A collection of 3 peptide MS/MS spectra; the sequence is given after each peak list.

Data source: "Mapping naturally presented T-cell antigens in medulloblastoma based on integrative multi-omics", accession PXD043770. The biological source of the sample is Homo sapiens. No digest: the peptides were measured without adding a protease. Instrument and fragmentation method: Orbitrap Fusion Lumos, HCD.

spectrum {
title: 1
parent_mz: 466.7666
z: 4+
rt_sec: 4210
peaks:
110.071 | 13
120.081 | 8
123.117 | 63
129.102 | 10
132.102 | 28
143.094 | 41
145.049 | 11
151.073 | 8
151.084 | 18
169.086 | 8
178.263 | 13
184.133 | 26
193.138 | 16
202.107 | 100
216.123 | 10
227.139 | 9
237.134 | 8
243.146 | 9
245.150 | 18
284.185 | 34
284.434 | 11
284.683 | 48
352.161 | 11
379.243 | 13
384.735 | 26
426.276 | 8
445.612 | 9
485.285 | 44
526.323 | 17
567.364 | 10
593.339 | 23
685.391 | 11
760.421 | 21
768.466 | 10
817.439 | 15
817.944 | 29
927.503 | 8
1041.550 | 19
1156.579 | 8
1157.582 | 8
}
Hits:
1) KLHVDPENFRLLGNVL (0.90)
Error: +0.3 ppm
Peaks accounted for: 110.071 (Imm-H); 120.081 (Imm-F); 132.102 (y(1)); 379.243 (b(3)); 593.339 (b(5)); 760.421 (b(13)++); 817.439 (b(14)++)

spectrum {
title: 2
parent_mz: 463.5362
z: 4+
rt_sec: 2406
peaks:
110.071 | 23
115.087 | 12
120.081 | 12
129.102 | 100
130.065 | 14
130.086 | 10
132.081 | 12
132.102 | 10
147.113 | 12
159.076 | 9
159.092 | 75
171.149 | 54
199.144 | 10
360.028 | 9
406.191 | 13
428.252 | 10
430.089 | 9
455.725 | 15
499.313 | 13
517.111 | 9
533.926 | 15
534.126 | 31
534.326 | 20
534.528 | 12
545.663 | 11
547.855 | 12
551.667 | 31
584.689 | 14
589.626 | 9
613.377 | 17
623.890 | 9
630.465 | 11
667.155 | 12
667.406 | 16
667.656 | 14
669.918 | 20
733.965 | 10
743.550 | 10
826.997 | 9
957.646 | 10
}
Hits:
1) VVGEKIMHDVIKKVKK (0.99)
Error: -1.0 ppm
Protein's organism: Homo sapiens
Peaks accounted for: 110.071 (Imm-H); 129.102 (y(1)-H2O); 130.086 (y(1)-NH3); 147.113 (y(1)); 171.149 (a(2)); 199.144 (b(2)); 428.252 (internal GEKI); 547.855 (y(9)++); 551.667 (y(14)+++); 584.689 (y(15)+++); 613.377 (y(10)++); 630.465 (y(5)); 669.918 (y(11)++); 733.965 (y(12)++); 743.550 (y(6)); 826.997 (y(14)++); 957.646 (y(8))

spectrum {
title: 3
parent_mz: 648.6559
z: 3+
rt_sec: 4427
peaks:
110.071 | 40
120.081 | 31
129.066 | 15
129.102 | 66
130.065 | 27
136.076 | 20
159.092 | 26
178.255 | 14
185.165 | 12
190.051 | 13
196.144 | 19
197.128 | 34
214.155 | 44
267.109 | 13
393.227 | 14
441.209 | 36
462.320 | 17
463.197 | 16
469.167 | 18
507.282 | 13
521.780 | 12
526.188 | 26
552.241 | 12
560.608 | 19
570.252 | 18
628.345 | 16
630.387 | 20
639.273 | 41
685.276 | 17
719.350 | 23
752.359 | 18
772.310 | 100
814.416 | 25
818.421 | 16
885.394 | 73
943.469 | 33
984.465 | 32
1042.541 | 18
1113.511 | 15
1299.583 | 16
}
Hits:
1) QIGAKFWEVISDEHGID (0.99)
Error: +1.7 ppm
Peaks accounted for: 110.071 (Imm-H); 120.081 (Imm-F); 129.066 (internal GA); 159.092 (Imm-W); 214.155 (a(2)); 267.109 (internal EH); 441.209 (y(4)); 463.197 (internal FWE); 469.167 (internal SDEH); 552.241 (y(5)-H2O); 570.252 (y(5)); 628.345 (b(6)-NH3); 685.276 (y(6)); 772.310 (y(7)); 885.394 (y(8)); 943.469 (b(8)-NH3); 984.465 (y(9)); 1042.541 (b(9)-NH3); 1113.511 (y(10)); 1299.583 (y(11))